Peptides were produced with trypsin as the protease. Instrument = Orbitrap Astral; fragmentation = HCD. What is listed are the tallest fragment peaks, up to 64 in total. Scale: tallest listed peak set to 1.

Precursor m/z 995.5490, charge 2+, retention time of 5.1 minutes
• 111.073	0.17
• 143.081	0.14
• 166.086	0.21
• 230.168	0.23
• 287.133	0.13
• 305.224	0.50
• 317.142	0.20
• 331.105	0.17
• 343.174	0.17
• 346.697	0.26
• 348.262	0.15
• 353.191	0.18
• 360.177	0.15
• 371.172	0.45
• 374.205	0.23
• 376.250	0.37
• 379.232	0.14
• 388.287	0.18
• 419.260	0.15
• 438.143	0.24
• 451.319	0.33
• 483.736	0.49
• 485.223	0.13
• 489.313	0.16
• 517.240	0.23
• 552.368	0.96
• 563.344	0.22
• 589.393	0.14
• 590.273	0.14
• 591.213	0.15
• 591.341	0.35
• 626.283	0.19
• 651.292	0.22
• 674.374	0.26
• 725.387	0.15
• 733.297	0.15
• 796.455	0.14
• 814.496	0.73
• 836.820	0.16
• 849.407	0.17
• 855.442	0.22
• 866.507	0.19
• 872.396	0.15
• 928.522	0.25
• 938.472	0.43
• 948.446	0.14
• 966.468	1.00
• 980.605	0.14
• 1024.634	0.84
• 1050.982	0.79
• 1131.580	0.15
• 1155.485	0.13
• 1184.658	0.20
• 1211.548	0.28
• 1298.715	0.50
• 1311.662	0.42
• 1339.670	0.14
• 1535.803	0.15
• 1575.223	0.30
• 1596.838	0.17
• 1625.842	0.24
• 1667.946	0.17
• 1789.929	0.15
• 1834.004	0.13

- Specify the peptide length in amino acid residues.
  Number of residues: 12.

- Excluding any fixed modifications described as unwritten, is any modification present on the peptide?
  Reportable modification: yes; a TMTpro tag on the N-terminus, carbamidomethylation on C6 and a TMTpro tag on K12.

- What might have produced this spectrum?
  [+304.2071]-ASQTNC[+57.0215]PLYVTK[+304.2071] 99%

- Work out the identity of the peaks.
  451.319: y1
552.368: y2
814.496: y4
1024.634: y6
1184.658: y7
1298.715: y8
376.250: b1
591.341: b3
966.468: b6
1339.670: b9
1596.838: y11-18
674.374: b4-18
948.446: b6-18
348.262: a1
563.344: a3
938.472: a6
1311.662: a9
317.142: SQT internal
371.172: C[+57.0215]PL internal
374.205: PLY internal

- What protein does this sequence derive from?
  Dihydropyrimidinase-related protein 3 (DPYSL3, Q14195), residues 243 to 254.

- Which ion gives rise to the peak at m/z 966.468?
  Ion: b6. m/z: 966.468. Corresponds to the first 6 residues (ASQTNC), charge 1+.

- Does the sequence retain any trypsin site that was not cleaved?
  It has none.